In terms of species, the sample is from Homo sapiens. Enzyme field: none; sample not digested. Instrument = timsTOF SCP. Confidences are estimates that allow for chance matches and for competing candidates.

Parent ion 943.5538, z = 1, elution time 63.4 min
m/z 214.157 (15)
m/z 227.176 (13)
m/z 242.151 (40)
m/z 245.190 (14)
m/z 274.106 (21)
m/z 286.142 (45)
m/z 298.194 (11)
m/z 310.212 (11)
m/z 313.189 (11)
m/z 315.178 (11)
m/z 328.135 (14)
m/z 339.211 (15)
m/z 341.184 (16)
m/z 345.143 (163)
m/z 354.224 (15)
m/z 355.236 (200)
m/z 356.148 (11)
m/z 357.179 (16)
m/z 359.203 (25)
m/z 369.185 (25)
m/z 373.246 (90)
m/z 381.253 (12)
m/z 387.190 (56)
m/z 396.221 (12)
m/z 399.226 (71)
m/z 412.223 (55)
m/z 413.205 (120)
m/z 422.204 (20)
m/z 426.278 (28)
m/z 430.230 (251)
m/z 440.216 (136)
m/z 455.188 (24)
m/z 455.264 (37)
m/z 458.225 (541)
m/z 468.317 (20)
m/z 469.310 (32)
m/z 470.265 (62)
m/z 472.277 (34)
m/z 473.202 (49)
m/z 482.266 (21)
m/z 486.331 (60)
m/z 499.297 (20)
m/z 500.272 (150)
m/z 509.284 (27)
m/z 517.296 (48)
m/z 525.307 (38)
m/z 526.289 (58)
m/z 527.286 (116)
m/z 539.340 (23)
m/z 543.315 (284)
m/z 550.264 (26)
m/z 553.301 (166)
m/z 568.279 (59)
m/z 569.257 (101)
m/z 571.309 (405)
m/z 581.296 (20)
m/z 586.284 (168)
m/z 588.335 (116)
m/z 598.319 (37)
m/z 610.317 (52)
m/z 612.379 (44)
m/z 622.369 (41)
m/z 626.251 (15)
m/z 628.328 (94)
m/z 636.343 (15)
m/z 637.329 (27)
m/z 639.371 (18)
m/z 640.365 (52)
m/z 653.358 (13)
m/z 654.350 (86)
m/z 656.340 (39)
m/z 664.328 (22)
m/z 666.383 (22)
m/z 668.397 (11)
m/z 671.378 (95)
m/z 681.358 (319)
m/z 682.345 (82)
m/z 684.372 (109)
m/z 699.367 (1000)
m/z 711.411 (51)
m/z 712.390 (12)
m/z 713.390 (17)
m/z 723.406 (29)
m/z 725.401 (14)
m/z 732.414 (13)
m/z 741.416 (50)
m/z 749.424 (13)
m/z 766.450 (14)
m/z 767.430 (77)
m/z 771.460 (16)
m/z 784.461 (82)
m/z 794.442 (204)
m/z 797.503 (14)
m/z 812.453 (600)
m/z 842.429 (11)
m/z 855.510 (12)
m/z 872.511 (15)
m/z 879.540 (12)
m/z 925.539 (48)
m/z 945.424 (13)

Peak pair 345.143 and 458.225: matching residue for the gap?
For a gap of 113.082, the match is leucine or isoleucine (L/I), with residue mass 113.084.

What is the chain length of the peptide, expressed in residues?
Number of residues: 9.

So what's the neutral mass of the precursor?
Neutral mass: 942.547 Da; formula: (m/z − 1.00728) × 1.

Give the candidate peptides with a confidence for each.
ATGDIIQII (confident, 99%)

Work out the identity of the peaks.
245.190	y2
373.246	y3
486.331	y4
771.460	y7
872.511	y8
345.143	b4
458.225	b5
571.309	b6
699.367	b7
812.453	b8
227.176	y2-H2O
355.236	y3-H2O
468.317	y4-H2O
469.310	y4-NH3
440.216	b5-H2O
553.301	b6-H2O
681.358	b7-H2O
682.345	b7-NH3
794.442	b8-H2O
430.230	a5
543.315	a6
671.378	a7
784.461	a8
925.539	precursor-H2O
214.157	internal IQ-CO
242.151	internal IQ
274.106	internal TGD
286.142	internal GDI
387.190	internal TGDI
399.226	internal GDII
470.265	internal DIIQ

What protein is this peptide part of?
55 kDa erythrocyte membrane protein (MPP1, Q00013), residues 187 to 195.

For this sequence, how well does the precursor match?
Calculated m/z: 943.5459; error: +8.4 ppm.